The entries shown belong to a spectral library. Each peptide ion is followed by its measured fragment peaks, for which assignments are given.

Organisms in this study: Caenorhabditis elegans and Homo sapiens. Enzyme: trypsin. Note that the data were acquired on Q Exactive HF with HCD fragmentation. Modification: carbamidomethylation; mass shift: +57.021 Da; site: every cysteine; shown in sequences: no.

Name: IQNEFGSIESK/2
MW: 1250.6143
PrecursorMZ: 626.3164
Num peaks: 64
101.07 27 imm(Q)
102.06 38 imm(E)
110.07 30
115.09 8
120.08 100 imm(F)
124.08 23
129.07 11
129.10 83 y1-H2O
130.09 38 y1-NH3
131.12 32
136.06 9
136.08 44
141.10 9
143.12 16
145.10 26
147.11 85 y1
152.06 13
158.09 9
159.08 7
168.08 12
169.10 8
171.11 16
173.09 19
173.13 10
175.12 29
183.11 8
185.09 8
186.09 19
187.07 9
187.11 9
199.18 12
201.12 50
207.11 17
213.09 8
215.14 10
225.12 15 b2-NH3
226.08 10
228.13 7
229.12 34
234.14 22 y2
240.13 8
242.15 36 b2
244.09 13
255.14 10
260.20 8
272.17 81
275.17 8
276.17 8
286.15 12
294.18 37
315.14 12
333.16 39
345.18 11 y3-H2O
441.25 14
462.21 9
480.22 12
498.26 9
560.77 11 y10-H2O++
608.32 39
609.31 64
620.33 19 y6
767.39 13 y7
896.43 8 y8
1010.47 20 y9
Confidence: 99%

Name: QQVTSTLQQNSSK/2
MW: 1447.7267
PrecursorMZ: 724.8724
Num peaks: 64
101.07 19 a1
104.05 13
110.07 18
128.08 12
129.07 21
129.10 56 y1-H2O
130.09 20 y1-NH3
136.06 8
136.08 16
146.09 23
147.11 55 y1
169.10 9
173.13 9 internal VT-CO
175.12 27
187.11 8
201.12 28 internal VT
202.08 9 internal NS
204.13 9
211.12 11
212.10 14
230.15 18
234.15 9 y2
239.11 40 b2-H2O
240.10 58 b2-NH3
243.14 10
251.10 9
257.12 37 b2
294.15 56
302.71 14
310.18 12
311.17 14
314.15 22
318.15 9
321.18 9 y3
332.16 17
338.18 16 b3-H2O
339.17 21 b3-NH3
351.21 14
356.19 10 b3
357.14 12
365.19 9
393.22 18
397.21 12
403.24 12
411.22 10
431.24 9
435.22 18 y4
440.21 22 b4-NH3
524.26 12
546.26 12 y5-NH3
547.30 9
563.28 17 y5
578.27 8
660.38 100
674.31 14 y6-NH3
691.34 26 y6
706.35 13
707.34 46
715.87 50 precursor-H2O++
804.43 20 y7
905.47 18 y8
992.50 30 y9
1093.55 42 y10
1192.62 28 y11
Confidence: 99%